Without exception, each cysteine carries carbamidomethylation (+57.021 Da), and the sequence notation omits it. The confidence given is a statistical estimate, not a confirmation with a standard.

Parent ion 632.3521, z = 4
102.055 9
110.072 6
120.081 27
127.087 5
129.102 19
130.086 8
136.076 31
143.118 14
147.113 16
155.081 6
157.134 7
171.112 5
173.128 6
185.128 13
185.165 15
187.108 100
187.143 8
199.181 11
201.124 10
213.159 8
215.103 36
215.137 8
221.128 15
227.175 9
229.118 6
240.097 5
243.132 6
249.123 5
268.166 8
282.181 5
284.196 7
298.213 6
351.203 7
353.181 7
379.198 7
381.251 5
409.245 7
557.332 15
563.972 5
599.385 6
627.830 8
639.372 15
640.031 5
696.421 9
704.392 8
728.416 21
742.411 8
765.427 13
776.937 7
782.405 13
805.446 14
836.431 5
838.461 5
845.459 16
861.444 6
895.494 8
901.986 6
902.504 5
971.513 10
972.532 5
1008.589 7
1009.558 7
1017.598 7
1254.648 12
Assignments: 102.055: immonium E; 110.072: immonium H; 127.087: internal-PG-CO; 129.102: y(1)-H2O; 130.086: y(1)-NH3; 136.076: immonium Y; 143.118: internal-GI-CO; 147.113: y(1); 155.081: internal-PG; 171.112: internal-GI; 187.108: a(2); 199.181: internal-IL-CO; 201.124: internal-VE-CO; 215.103: b(2); 227.175: internal-IL; 229.118: internal-VE; 268.166: internal-PGI; 284.196: internal-GIL; 381.251: internal-PGIL; 409.245: y(3); 563.972: y(14)^3+; 627.830: y(10)^2+; 639.372: y(16)^3+; 728.416: y(19)^3+; 742.411: y(6); 776.937: y(13)^2+; 845.459: y(14)^2+; 901.986: y(15)^2+; 971.513: y(8); 1254.648: y(10)
ID: DVEPGILLHGLKPWTQYAVYVK, 99%
Molecular formula: C121H184N28O31 | Bond coverage: 11 of 21 | Source protein: Insulin-like growth factor 1 receptor (IGF1R, P08069) | Protein positions: 561-582 | Taxon: Homo sapiens | Precursor neutral mass: 2525.379 Da

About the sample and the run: The biological source of the sample is Homo sapiens. The sample: material: prostate tissue, FFPE radical prostatectomy; extract: whole cell protein extract, FASP digest; method: super-SILAC spike-in, SAX fractionation, Q Exactive. Proteins were digested with trypsin. The technique used to fragment the peptides was HCD.